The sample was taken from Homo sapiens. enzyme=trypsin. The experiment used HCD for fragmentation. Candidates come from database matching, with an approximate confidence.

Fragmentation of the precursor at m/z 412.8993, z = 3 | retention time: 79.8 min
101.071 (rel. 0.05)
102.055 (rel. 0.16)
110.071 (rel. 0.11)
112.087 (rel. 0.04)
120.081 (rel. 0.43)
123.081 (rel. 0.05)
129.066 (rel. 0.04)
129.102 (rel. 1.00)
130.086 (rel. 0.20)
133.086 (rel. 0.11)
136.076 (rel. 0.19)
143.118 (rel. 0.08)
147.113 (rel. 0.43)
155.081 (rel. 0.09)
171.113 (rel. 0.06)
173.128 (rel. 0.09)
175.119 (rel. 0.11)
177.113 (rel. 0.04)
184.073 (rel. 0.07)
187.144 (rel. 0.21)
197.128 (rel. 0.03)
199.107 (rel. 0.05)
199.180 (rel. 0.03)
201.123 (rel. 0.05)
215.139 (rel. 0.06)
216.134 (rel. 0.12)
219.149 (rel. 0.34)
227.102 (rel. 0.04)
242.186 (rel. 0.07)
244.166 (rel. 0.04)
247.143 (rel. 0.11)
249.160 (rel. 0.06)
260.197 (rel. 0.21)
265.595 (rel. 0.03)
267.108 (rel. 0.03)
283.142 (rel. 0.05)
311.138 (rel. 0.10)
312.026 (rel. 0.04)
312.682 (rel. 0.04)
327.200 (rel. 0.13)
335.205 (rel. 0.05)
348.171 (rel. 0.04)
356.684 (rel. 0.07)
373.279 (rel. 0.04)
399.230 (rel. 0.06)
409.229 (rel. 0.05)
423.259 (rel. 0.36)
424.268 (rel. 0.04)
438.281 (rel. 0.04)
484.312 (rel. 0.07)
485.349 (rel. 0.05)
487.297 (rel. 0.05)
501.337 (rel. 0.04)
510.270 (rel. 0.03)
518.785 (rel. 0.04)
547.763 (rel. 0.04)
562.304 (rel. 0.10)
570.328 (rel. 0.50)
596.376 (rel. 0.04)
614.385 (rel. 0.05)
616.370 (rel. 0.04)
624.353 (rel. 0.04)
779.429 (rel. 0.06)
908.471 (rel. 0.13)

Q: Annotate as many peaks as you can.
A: {"y1": 147.113, "y2": 260.197, "y3": 373.279, "y3++": 187.144, "y4": 501.337, "y5": 616.370, "y6": 779.429, "y7": 908.471, "y8++": 518.785, "y9++": 562.304, "b2": 201.123, "y1-H2O": 129.102, "y1-NH3": 130.086, "y2-H2O": 242.186, "y4-NH3": 484.312, "y8-NH3++": 510.270, "a2": 173.128, "imm(Q)": 101.071, "imm(E)": 102.055, "imm(Y)": 136.076}

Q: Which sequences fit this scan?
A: LSKEYDQLLK [99%]